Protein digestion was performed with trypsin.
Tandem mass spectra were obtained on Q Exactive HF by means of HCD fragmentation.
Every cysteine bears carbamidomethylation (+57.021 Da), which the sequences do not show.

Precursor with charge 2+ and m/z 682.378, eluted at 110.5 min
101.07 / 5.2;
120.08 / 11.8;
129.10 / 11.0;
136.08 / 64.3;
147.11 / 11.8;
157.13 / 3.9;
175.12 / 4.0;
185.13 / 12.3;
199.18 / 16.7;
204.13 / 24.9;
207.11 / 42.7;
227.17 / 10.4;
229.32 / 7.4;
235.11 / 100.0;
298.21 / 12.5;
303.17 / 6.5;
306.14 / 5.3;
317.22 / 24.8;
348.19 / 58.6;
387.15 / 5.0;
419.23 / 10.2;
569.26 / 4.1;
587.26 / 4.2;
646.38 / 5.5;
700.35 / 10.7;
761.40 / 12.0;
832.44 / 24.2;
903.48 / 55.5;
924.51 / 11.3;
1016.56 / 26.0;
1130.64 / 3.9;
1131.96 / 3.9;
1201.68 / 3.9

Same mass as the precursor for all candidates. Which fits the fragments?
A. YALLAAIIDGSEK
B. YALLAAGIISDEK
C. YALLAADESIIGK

Best fit: C

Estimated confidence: high
Matched peaks:
129.10: y1-H2O
136.08: immonium Y
147.11: y1
157.13: int AL-CO
185.13: int AL
199.18: int LL-CO
204.13: y2
207.11: a2
227.17: int LL
235.11: b2
298.21: int ALL
317.22: y3
348.19: b3
387.15: int AADE
646.38: y6
761.40: y7
832.44: y8
903.48: y9
1016.56: y10